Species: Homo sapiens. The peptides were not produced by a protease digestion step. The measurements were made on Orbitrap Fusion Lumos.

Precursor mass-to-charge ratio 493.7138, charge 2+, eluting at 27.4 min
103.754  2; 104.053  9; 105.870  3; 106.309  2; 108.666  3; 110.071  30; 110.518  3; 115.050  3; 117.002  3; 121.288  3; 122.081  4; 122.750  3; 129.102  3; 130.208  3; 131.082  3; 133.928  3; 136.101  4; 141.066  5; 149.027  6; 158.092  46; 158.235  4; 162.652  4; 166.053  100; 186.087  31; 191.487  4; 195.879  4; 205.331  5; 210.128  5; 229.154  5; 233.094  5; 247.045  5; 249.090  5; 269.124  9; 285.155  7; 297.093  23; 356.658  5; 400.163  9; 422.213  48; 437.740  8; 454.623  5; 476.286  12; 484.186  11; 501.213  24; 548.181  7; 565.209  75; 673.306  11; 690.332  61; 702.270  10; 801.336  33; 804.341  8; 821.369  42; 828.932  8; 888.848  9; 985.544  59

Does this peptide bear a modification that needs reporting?
Yes, list oxidation on M9.

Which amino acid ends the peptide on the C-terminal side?
Methionine (M)

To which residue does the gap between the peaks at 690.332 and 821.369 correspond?
The observed gap, 131.037, agrees with the residue mass of methionine (M), 131.040.

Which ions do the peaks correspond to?
* 166.053 = y1 +M[Oxidation]
* 297.093 = y2 +M
* 565.209 = y5 +PGN
* 702.270 = y6 +H
* 801.336 = y7 +V
* 186.087 = b2 +NA
* 285.155 = b3 +V
* 422.213 = b4 +H
* 690.332 = b7 +PGN
* 821.369 = b8 +M
* 233.094 = y2-CH4SO
* 501.213 = y5-CH4SO
* 548.181 = y5-NH3
* 673.306 = b7-NH3
* 804.341 = b8-NH3
* 158.092 = a2
* 269.124 = internal-PGN
* 400.163 = internal-PGNM
* 104.053 = imm. M
* 110.071 = imm. H

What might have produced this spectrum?
NAVHPGNMM[Oxidation]
Certainty: firm, 99%
Lower-ranked matches: -

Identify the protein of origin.
WW domain-containing oxidoreductase (WWOX, Q9NZC7), residues 319 to 327.